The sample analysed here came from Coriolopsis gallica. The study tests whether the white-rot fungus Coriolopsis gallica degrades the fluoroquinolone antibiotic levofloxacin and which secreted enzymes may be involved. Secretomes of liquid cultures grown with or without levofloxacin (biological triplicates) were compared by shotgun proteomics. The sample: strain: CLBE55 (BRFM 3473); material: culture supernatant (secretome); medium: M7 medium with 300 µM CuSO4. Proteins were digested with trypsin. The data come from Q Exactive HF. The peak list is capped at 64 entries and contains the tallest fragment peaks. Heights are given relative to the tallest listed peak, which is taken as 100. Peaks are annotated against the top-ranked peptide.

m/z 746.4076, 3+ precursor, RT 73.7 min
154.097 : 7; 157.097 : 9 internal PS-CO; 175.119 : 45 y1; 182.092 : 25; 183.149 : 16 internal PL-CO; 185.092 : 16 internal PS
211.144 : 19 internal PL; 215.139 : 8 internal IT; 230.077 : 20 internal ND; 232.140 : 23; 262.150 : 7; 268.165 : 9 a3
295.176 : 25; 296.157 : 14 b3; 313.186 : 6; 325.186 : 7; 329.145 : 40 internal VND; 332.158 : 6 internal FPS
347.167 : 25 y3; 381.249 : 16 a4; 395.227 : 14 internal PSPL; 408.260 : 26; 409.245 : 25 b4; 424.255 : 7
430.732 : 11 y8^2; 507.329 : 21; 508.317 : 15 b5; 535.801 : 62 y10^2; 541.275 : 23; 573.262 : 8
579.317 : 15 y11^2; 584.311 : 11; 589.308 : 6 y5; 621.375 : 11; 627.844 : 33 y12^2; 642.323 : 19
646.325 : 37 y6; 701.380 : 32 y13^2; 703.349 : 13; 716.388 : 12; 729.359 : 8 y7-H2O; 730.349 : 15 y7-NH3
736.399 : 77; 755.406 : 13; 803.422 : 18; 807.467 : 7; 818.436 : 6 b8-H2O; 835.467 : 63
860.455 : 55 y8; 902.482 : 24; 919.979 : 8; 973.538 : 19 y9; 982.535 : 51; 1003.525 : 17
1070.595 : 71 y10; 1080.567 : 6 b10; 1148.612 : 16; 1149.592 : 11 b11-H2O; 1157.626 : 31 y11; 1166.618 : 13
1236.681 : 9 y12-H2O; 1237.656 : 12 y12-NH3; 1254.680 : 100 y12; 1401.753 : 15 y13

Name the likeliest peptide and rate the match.
[Gln->pyro-Glu]-QAILVNDVFPSPLITGNKGDR
Assignment confidence: 90%

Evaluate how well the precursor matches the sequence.
That is an error of +7.1 ppm, since the calculated m/z is 746.4023.

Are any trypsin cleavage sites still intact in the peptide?
Missed cleavage count: 1; located after K18.